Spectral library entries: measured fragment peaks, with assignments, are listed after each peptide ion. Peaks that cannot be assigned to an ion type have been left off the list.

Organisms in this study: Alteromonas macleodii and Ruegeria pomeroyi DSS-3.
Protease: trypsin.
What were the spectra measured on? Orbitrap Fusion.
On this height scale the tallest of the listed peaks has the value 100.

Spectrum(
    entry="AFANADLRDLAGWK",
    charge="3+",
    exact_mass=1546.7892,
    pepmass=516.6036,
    ions={158.092: (7, "internal AN-28"), 159.091: (46, "imm(W)"), 186.087: (13, "internal AN"), 191.118: (100, "a2"), 201.123: (9, "internal DL-28"), 219.112: (33, "b2"), 229.116: (9, "internal DL"), 316.165: (5, "y2-17"), 333.192: (15, "y2"), 390.213: (14, "y3"), 461.253: (5, "y4"), 479.777: (33, "y8^2"), 572.807: (4, "y10^2"), 574.334: (6, "y5"), 629.830: (18, "y11^2"), 656.834: (4, "y12-17^2"), 665.348: (48, "y12^2"), 738.880: (7, "y13^2"), 958.540: (5, "y8"), 1144.604: (6, "y10")}
)
Conf.: confident, 99%

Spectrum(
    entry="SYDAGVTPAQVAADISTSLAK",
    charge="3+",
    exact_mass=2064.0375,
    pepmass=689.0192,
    ions={169.097: (11, "internal PA"), 171.113: (10, "internal VA"), 187.071: (8, "internal DA"), 199.108: (7, "internal TP"), 200.103: (7, "internal AQ"), 200.139: (8, "y2-18"), 201.123: (18, "y2-17"), 218.150: (13, "y2"), 223.107: (100, "a2"), 228.134: (9, "internal QV"), 244.093: (13, "internal DAG"), 251.102: (26, "b2"), 258.108: (14, "internal AAD"), 270.143: (7, "internal TPA"), 279.096: (8, "internal YD"), 297.155: (52, "internal PAQ"), 299.172: (8, "internal AQV"), 329.183: (6, "internal AGVT"), 331.235: (8, "y3"), 343.161: (6, "internal DAGV"), 357.178: (5, "internal VAAD"), 366.129: (40, "b3"), 371.192: (6, "internal AADI"), 396.225: (13, "internal PAQV"), 398.202: (23, "internal TPAQ"), 418.267: (14, "y4"), 467.265: (7, "internal PAQVA"), 476.176: (12, "b5-18"), 494.189: (8, "b5"), 519.315: (12, "y5"), 565.260: (6, "a6"), 575.250: (10, "b6-18"), 593.254: (13, "b6"), 606.346: (38, "y6"), 676.293: (11, "b7-18"), 686.377: (8, "y14^2"), 694.302: (14, "b7"), 719.430: (26, "y7"), 736.899: (7, "y15^2"), 834.456: (31, "y8"), 905.493: (51, "y9"), 976.530: (58, "y10"), 990.449: (11, "b10"), 1075.598: (24, "y11"), 1371.750: (9, "y14")}
)
Conf.: confident, 99%

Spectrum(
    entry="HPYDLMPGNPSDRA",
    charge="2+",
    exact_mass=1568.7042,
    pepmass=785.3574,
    ions={167.081: (12, "internal PS-18"), 185.092: (6, "internal PS"), 235.119: (96, "b2"), 246.156: (31, "y2"), 269.124: (6, "internal PGN"), 376.150: (36, "internal PYD"), 380.171: (56, "b3-18"), 489.234: (18, "internal PYDL"), 495.196: (10, "b4-18"), 528.244: (6, "y5-17"), 545.267: (11, "y5"), 620.276: (6, "internal PYDLM"), 739.324: (7, "b6-18"), 740.841: (14, "b13^2"), 776.352: (100, "precursor-18^2"), 813.384: (70, "y8"), 944.425: (16, "y9"), 1007.439: (8, "b9-18"), 1057.505: (23, "y10"), 1172.533: (29, "y11"), 1306.561: (6, "b12-18"), 1335.600: (37, "y12"), 1432.654: (24, "y13")}
)
Conf.: confident, 99%

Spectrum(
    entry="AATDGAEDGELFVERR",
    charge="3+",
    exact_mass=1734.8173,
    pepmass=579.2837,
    ions={155.081: (8, "internal AT-18"), 173.056: (9, "internal DG"), 173.092: (16, "internal AT"), 175.119: (50, "y1"), 187.071: (12, "internal GE"), 189.087: (9, "internal TD-28"), 199.071: (9, "internal TD-18"), 217.081: (17, "internal TD"), 226.118: (7, "b3-18"), 244.092: (12, "internal DGA"), 244.129: (7, "b3"), 274.103: (9, "internal TDG"), 331.219: (19, "y2"), 410.245: (13, "y6^2"), 447.221: (7, "internal GELF"), 503.277: (89, "y8^2"), 542.305: (7, "y4-17"), 560.791: (21, "y9^2"), 616.308: (7, "y10-18^2"), 625.312: (28, "y10^2"), 660.829: (18, "y11^2"), 689.341: (100, "y12^2"), 737.849: (8, "y13-18^2"), 738.341: (6, "y13-17^2"), 746.854: (44, "y13^2"), 797.379: (35, "y14^2")}
)
Conf.: probable, 90%

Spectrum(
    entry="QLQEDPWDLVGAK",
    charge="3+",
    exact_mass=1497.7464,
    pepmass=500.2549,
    ions={159.092: (100, "imm(W)"), 185.165: (24, "internal LV-28"), 200.139: (8, "y2-18"), 201.123: (21, "y2-17"), 213.086: (6, "internal DP"), 213.160: (11, "internal LV"), 214.155: (14, "a2"), 218.150: (23, "y2"), 224.139: (15, "b2-18"), 225.123: (12, "b2-17"), 228.134: (8, "internal VGA"), 229.118: (15, "internal DL"), 242.150: (16, "b2"), 256.144: (10, "internal PW-28"), 258.108: (14, "internal QE"), 270.181: (6, "internal LVG"), 275.171: (63, "y3"), 284.139: (19, "internal PW"), 352.197: (6, "b3-18"), 353.180: (23, "b3-17"), 355.123: (12, "internal QED-18"), 370.207: (10, "b3"), 373.133: (13, "internal QED"), 374.240: (47, "y4"), 385.209: (7, "internal DLVG"), 399.166: (21, "internal DPW"), 443.244: (8, "y8^2"), 481.239: (7, "b4-18"), 482.224: (7, "b4-17"), 487.326: (34, "y5"), 596.267: (34, "b5-18"), 602.349: (71, "y6"), 614.283: (13, "b5"), 788.429: (22, "y7"), 885.481: (9, "y8")}
)
Conf.: confident, 99%